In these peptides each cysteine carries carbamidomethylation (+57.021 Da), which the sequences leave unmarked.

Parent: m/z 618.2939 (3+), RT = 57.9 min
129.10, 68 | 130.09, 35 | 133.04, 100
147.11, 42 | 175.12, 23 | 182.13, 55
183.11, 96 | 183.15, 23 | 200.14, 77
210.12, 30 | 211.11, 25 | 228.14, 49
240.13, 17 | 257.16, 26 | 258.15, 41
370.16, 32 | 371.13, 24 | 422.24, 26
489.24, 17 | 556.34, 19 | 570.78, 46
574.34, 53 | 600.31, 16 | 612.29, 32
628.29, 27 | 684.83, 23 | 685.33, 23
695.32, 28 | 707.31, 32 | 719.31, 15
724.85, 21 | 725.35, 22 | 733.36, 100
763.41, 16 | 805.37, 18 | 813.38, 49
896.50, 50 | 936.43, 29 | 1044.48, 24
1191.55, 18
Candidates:
- QVCPLDNREW(+3.99)EFQK - high, 85%
Modifications: oxidation to kynurenine on W10 | Chemical formula: C80H121N23O26S | Calculated monoisotopic mass: 1851.8574 Da | Mass error: +1.3 ppm | Share of listed intensity explained: 66% | Backbone bonds with an ion: 7 of 13 | Precursor neutral mass: 1851.860 Da | Order not fixed by the main ion series: Q1-V2, N7-E11, F12-Q13
Annotated peaks:
  147.11 y1
  422.24 y3
  570.78 y8^2
  628.29 y9^2
  684.83 y10^2
  733.36 y11^2
  489.24 y11^3
  813.38 y12^2
  228.14 b2
  129.10 y1-18
  130.09 y1-17
  257.16 y2-18
  258.15 y2-17
  724.85 y11-17^2
  210.12 b2-18
  211.11 b2-17
  370.16 b3-18
  695.32 b6-18
  707.31 b11-18^2
  200.14 a2
  612.29 precursor-18^3
  133.04 Imm-C(cam)
  685.33 y10^2+i
  725.35 y11-17^2+i

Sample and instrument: The study's record names Homo sapiens and Mus musculus. Conditions of this sample: material: cortex; genotype: wild type; treatment: immunoprecipitation with anti-CUL3; time: adult; extract: immunoprecipitate. Protease: trypsin. Instrument = Q Exactive; fragmentation = HCD.